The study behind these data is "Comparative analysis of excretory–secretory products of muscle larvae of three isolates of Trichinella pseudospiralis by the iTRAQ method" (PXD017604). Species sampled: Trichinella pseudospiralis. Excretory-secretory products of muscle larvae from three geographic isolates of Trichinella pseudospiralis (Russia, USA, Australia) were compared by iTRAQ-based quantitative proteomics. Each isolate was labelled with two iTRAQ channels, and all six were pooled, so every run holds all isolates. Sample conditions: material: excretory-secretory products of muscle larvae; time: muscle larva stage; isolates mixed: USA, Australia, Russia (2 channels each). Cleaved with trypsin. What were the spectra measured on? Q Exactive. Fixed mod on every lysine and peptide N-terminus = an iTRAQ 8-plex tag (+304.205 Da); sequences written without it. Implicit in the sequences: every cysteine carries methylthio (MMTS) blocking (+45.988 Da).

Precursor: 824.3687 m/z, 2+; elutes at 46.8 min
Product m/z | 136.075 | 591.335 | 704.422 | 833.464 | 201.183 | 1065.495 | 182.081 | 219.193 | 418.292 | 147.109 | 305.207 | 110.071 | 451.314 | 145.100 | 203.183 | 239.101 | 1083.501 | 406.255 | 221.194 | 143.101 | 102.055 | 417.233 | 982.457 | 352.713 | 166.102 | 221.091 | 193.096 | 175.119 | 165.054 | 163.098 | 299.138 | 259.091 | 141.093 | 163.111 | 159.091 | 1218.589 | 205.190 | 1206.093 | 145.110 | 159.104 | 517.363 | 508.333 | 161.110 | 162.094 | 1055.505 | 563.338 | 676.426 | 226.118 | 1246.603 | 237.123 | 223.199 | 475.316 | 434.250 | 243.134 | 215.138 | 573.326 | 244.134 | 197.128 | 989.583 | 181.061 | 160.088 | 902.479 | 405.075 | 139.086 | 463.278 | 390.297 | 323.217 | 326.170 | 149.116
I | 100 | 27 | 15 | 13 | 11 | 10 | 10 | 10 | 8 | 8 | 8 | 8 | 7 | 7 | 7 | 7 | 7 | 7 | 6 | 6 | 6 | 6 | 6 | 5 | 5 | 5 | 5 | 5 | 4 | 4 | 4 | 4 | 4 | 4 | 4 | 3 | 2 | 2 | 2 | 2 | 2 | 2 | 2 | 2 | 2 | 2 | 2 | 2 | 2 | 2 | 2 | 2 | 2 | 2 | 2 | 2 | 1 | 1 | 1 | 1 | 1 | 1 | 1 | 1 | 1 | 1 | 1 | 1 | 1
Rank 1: TGQIECTYYGY (almost certain)
PTMs: only the fixed ones | Error: -2.1 ppm | Bonds covered: 9 of 10 | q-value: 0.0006 | Residues the ladder does not order: none
Explained peaks:
182.081	y1
239.101	y2
406.255	b1
463.278	b2
591.335	b3
704.422	b4
833.464	b5
982.457	b6
1083.501	b7
221.091	y2-H2O
573.326	b3-H2O
1065.495	b7-H2O
563.338	a3
676.426	a4
1055.505	a7
215.138	int IE-CO
243.134	int IE
102.055	immonium E
136.075	immonium Y